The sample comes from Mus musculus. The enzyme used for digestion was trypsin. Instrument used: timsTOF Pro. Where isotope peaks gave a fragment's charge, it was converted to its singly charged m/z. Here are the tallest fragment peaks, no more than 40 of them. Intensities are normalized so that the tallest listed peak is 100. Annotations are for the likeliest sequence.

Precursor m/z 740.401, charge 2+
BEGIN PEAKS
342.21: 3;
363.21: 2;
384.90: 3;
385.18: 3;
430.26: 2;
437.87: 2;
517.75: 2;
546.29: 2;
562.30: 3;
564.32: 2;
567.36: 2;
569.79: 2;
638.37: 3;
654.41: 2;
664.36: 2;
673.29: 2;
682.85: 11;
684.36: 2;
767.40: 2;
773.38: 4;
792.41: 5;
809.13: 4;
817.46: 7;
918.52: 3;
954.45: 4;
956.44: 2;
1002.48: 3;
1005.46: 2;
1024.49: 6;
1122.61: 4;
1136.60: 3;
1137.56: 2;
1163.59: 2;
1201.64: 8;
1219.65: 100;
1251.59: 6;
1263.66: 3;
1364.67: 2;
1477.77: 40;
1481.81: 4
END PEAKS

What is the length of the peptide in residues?
Number of residues: 13.

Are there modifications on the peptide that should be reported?
No, none.

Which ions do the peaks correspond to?
567.36	y5
817.46	y7 +SY
918.52	y8 +T
1122.61	y10 +GF
1219.65	y11 +P
562.30	b5
1163.59	b10
1201.64	y11-H2O

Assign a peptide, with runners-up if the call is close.
LFPGFTSYLHVAK, 98%

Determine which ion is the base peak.
The m/z 1219.65 peak is y11, meaning the last 11 residues (PGFTSYLHVAK), charge 1+.

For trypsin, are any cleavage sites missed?
Zero missed sites.